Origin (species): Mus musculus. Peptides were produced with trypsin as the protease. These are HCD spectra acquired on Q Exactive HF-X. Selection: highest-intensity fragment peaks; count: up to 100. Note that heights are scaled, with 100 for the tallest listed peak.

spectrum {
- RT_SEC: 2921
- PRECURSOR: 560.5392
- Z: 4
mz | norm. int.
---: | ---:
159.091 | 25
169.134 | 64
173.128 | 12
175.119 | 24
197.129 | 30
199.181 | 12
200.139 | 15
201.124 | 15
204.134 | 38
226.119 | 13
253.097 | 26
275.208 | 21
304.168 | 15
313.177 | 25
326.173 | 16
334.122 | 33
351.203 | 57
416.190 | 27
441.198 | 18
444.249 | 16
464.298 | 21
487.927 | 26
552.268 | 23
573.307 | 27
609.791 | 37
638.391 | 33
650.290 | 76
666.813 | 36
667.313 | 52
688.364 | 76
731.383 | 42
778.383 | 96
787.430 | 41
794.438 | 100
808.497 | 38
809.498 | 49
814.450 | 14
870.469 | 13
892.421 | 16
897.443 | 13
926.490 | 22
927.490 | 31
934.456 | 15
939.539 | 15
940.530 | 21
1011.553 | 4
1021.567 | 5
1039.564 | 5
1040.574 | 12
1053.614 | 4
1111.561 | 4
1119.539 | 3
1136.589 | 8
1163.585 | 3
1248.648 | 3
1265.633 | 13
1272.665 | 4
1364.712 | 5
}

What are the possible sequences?
SGRDFSKPVEDNISDKIFGK, 0.99

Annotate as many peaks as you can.
ion	m/z
y2 +GK	204.134
y3 +F	351.203
y7	794.438
y9 +NI	1021.567
y10 +D	1136.589
y11 +E	1265.633
y12 +V	1364.712
y13^2+ +P	731.383
y13^3+	487.927
b4	416.190
b6 +FS	650.290
b7 +K	778.383
b11^2+	609.791
b12^2+ +N	666.813
internal PVE	326.173
internal PVED	441.198
b12^2+ isotope	667.313